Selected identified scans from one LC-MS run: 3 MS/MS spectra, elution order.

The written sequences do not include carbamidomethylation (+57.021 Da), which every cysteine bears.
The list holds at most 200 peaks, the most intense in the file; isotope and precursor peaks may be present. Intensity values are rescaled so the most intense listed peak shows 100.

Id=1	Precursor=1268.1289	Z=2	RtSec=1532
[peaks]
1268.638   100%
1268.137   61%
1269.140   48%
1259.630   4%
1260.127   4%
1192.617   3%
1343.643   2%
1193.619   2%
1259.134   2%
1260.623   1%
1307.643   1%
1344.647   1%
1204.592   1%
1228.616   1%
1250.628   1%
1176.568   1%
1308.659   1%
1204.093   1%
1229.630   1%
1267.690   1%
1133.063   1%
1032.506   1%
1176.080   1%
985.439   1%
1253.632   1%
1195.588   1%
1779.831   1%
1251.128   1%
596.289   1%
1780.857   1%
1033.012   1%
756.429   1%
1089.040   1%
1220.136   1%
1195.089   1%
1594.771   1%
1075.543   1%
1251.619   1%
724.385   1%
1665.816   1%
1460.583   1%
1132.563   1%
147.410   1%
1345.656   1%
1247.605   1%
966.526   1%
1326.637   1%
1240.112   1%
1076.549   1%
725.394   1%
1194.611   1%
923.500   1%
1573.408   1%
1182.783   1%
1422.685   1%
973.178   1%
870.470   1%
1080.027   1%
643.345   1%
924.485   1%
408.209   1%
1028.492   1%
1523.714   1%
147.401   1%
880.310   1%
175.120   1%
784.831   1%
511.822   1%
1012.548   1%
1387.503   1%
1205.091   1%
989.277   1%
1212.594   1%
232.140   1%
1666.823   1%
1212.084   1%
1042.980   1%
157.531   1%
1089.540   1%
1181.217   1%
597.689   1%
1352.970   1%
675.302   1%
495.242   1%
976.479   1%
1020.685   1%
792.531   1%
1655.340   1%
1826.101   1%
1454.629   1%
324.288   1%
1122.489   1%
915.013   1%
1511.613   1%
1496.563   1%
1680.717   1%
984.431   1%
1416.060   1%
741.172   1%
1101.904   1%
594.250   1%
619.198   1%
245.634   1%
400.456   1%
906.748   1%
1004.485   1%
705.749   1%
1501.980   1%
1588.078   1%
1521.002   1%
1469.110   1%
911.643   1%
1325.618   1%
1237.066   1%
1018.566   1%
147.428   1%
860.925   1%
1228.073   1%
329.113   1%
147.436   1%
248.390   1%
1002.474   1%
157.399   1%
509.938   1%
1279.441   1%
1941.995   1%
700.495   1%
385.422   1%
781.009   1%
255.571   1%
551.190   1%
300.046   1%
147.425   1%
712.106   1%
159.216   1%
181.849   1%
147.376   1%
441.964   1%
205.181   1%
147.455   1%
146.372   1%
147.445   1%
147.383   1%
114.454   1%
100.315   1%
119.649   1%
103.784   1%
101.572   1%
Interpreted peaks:
- precursor^2 isotope, 1268.638
- precursor^2, 1268.137
- precursor^2 2nd isotope, 1269.140
- precursor-17^2, 1259.630
- precursor-17^2 isotope, 1260.127
- y11, 1192.617
- b14, 1343.643
- y11 isotope, 1193.619
- precursor-18^2, 1259.134
- precursor-17^2 2nd isotope, 1260.623
- y12, 1307.643
- b14 isotope, 1344.647
- b13, 1228.616
- y22^2 isotope, 1133.063
- y20^2, 1032.506
- y23^2, 1176.080
- b24^2 isotope, 1195.588
- y17, 1779.831
- y6, 596.289
- y20^2 isotope, 1033.012
- b8, 756.429
- y21^2, 1089.040
- b24^2, 1195.089
- y15, 1594.771
- y7, 724.385
- y16, 1665.816
- y22^2, 1132.563
- b14 2nd isotope, 1345.656
- y9, 966.526
- b14-17, 1326.637
- y7 isotope, 725.394
- b10-18, 923.500
- y13, 1422.685
- b9, 870.470
- y21-18^2, 1080.027
- b7, 643.345
- b10-17, 924.485
- y4, 408.209
- y14, 1523.714
- b11, 1012.548
- y16 isotope, 1666.823
- y21^2 isotope, 1089.540
- y5, 495.242
- b14-18, 1325.618
First choice: LASSLGNLNAATDDPENKKTSSSSK
Conf.: 99%
Modifications: none | Bonds covered: 18 of 24

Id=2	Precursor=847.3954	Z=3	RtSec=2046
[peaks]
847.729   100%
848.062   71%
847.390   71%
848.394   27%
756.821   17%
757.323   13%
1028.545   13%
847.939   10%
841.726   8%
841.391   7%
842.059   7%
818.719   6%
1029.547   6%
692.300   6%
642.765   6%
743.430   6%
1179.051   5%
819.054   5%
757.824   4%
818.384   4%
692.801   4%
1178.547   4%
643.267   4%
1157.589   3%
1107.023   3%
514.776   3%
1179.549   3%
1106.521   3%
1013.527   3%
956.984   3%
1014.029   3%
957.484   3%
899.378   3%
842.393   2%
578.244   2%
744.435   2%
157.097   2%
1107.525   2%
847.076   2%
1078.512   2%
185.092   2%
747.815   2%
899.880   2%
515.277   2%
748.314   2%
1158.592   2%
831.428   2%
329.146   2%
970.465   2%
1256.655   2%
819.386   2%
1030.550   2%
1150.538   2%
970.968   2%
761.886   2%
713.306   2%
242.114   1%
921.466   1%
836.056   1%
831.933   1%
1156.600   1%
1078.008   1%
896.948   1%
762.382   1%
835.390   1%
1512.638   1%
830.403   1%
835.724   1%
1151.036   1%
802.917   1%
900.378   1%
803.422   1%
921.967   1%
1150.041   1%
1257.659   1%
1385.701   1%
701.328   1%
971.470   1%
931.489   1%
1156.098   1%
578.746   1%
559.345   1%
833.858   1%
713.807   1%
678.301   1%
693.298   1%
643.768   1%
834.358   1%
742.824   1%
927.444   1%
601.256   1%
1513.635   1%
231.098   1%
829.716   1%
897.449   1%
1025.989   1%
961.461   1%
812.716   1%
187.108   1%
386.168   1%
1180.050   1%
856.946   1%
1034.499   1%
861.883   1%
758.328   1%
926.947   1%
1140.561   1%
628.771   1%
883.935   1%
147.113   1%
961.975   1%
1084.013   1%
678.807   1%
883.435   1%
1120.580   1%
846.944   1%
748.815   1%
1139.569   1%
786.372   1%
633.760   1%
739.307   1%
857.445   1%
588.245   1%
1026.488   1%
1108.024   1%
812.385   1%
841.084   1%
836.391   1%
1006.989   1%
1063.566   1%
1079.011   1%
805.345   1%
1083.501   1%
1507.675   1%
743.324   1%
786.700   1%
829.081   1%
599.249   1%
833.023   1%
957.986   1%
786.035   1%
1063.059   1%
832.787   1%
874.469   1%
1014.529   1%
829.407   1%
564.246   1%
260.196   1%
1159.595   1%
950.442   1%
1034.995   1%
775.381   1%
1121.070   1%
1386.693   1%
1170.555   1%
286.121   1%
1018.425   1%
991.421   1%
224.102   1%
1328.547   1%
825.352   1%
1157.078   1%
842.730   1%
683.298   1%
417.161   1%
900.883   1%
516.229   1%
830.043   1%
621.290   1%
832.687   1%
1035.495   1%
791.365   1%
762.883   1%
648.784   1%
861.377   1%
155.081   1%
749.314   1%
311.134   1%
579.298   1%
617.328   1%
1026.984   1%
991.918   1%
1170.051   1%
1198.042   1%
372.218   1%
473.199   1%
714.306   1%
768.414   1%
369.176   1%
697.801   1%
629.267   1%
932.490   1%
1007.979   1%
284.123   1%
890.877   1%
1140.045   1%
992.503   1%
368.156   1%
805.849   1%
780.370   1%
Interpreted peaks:
- precursor^3 isotope, 847.729
- precursor^3 2nd isotope, 848.062
- precursor^3, 847.390
- precursor^3 3rd isotope, 848.394
- b15^2, 756.821
- b15^2 isotope, 757.323
- y10, 1028.545
- precursor-18^3 isotope, 841.726
- precursor-18^3, 841.391
- precursor-18^3 2nd isotope, 842.059
- y24^3 isotope, 818.719
- y10 isotope, 1029.547
- b14^2, 692.300
- b13^2, 642.765
- y7, 743.430
- y23^2 isotope, 1179.051
- y24^3 2nd isotope, 819.054
- b15^2 2nd isotope, 757.824
- y24^3, 818.384
- b14^2 isotope, 692.801
- y23^2, 1178.547
- b13^2 isotope, 643.267
- y11, 1157.589
- y21^2 isotope, 1107.023
- y10^2, 514.776
- y23^2 2nd isotope, 1179.549
- y21^2, 1106.521
- b18^2, 899.378
- precursor-18^3 3rd isotope, 842.393
- b12^2, 578.244
- y7 isotope, 744.435
- a2, 157.097
- y21^2 2nd isotope, 1107.525
- y20^2 isotope, 1078.512
- b2, 185.092
- b15-18^2, 747.815
- b18^2 isotope, 899.880
- y10^2 isotope, 515.277
- b15-18^2 isotope, 748.314
- y11 isotope, 1158.592
- b4, 329.146
- y18^2, 970.465
- y12, 1256.655
- y24^3 3rd isotope, 819.386
- y10 2nd isotope, 1030.550
- y22^2 isotope, 1150.538
- y18^2 isotope, 970.968
- y14^2, 761.886
- b3, 242.114
- y20^2, 1078.008
- y14^2 isotope, 762.382
- b15, 1512.638
- y22^2 2nd isotope, 1151.036
- b18^2 2nd isotope, 900.378
- y22^2, 1150.041
- y12 isotope, 1257.659
- y13, 1385.701
- y18^2 2nd isotope, 971.470
- y9, 931.489
- b12^2 isotope, 578.746
- y5, 559.345
- b17^2, 833.858
- b14^2 2nd isotope, 693.298
- b13^2 2nd isotope, 643.768
- b17^2 isotope, 834.358
- y17^2 isotope, 927.444
- b7, 601.256
- b15 isotope, 1513.635
- y19-17^2, 1025.989
- y18-18^2, 961.461
- b5, 386.168
- y23^2 3rd isotope, 1180.050
- y19^2, 1034.499
- b15^2 3rd isotope, 758.328
- y17^2, 926.947
- y11-17, 1140.561
- y16^2 isotope, 883.935
- y1, 147.113
- y16^2, 883.435
- b15-18^2 2nd isotope, 748.815
- y11-18, 1139.569
- y23^3 isotope, 786.372
- b13-18^2, 633.760
- y19-17^2 isotope, 1026.488
- y21^2 3rd isotope, 1108.024
- y20^2 2nd isotope, 1079.011
- b16^2, 805.345
- y23^3 2nd isotope, 786.700
- y23^3, 786.035
- y8, 874.469
- y2, 260.196
- y11 2nd isotope, 1159.595
- y19^2 isotope, 1034.995
- y13 isotope, 1386.693
- internal PGM, 286.121
- b11, 1018.425
- b20^2, 991.421
- b3-18, 224.102
- b17-17^2, 825.352
- b14-18^2, 683.298
- b18^2 3rd isotope, 900.883
- y19^2 2nd isotope, 1035.495
- y14^2 2nd isotope, 762.883
- internal PG, 155.081
- b15-18^2 3rd isotope, 749.314
- b4-18, 311.134
- y11^2, 579.298
- y19-17^2 2nd isotope, 1026.984
- b20^2 isotope, 991.918
- y7^2, 372.218
- b6, 473.199
- y9 isotope, 932.490
- internal EPG, 284.123
- b5-18, 368.156
- b16^2 isotope, 805.849
First choice: SPGSGSQSSGWHEVEPGMPSPTTLK
Conf.: 99%
Modifications: none | Bonds covered: 20 of 24

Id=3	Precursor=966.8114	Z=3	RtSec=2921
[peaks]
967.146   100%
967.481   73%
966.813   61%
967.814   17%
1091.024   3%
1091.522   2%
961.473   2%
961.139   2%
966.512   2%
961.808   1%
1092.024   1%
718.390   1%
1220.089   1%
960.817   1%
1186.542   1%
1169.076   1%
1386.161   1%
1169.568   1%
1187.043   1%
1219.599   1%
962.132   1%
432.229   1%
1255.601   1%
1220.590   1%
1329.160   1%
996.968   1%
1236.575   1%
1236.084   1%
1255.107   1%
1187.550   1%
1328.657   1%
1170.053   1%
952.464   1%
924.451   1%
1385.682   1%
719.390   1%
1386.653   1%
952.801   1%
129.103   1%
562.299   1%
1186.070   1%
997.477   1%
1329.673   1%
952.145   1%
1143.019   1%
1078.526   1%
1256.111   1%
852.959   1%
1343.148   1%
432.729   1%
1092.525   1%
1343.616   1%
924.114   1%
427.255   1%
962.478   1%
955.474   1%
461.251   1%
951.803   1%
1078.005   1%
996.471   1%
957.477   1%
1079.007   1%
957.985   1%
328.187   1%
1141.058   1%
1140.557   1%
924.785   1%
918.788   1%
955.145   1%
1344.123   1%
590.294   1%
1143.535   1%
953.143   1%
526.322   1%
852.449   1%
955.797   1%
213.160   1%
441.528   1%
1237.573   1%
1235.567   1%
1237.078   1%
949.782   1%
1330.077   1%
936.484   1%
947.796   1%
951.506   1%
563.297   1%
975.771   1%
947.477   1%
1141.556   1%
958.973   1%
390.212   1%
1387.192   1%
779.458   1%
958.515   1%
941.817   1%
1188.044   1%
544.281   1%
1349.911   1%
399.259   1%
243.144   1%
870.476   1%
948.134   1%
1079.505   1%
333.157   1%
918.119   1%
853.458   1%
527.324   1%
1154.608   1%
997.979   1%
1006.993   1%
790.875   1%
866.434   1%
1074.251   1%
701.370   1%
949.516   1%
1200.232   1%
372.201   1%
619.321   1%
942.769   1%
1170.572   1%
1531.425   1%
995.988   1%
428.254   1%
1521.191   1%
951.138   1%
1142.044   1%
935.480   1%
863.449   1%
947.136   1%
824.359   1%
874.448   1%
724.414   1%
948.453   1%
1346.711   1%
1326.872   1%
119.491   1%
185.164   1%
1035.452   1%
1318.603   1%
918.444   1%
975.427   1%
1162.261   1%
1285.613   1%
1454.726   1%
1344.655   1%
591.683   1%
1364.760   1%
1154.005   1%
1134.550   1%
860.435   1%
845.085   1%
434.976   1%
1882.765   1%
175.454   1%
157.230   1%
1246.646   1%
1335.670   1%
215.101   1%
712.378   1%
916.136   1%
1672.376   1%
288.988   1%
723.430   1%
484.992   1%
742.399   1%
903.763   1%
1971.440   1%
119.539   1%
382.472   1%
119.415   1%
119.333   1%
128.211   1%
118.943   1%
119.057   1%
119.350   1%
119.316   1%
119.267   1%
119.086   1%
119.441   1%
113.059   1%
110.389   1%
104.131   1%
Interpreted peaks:
- precursor^3 isotope, 967.146
- precursor^3 2nd isotope, 967.481
- precursor^3, 966.813
- precursor^3 3rd isotope, 967.814
- y20^2, 1091.024
- y20^2 isotope, 1091.522
- precursor-17^3 isotope, 961.473
- precursor-17^3, 961.139
- precursor-17^3 2nd isotope, 961.808
- y20^2 2nd isotope, 1092.024
- b7, 718.390
- precursor-18^3, 960.817
- y22^2, 1169.076
- y22^2 isotope, 1169.568
- y23^2, 1219.599
- y7^2, 432.229
- y24^2 isotope, 1255.601
- y25^2 isotope, 1329.160
- b24^2, 1236.084
- y24^2, 1255.107
- y25^2, 1328.657
- b19-17^2, 952.464
- y26^3 isotope, 924.451
- y26^2, 1385.682
- b7 isotope, 719.390
- b5, 562.299
- y25^2 2nd isotope, 1329.673
- y24^2 2nd isotope, 1256.111
- y7^2 isotope, 432.729
- y20^2 3rd isotope, 1092.525
- y26^3, 924.114
- b4, 461.251
- y21^2 isotope, 1141.058
- y21^2, 1140.557
- y26^3 2nd isotope, 924.785
- b22^2, 1143.535
- b5 isotope, 563.297
- y21^2 2nd isotope, 1141.556
- b3, 390.212
- b5-18, 544.281
- b2, 243.144
- internal NFA, 333.157
- y18^2, 1006.993
- b7-17, 701.370
- b3-18, 372.201
- b6, 619.321
- y7, 863.449
- y17-18^2, 948.453
- b22-18^2, 1134.550
First choice: KNFATGVPAVSMDELAAFADSYGQRPR
Conf.: 90%
Modifications: none | Bonds covered: 11 of 26

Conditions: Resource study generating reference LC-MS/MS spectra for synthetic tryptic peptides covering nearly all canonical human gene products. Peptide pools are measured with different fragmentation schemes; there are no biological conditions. Sample details: run type: standard. Dissociation method: HCD. Material: synthetic peptides.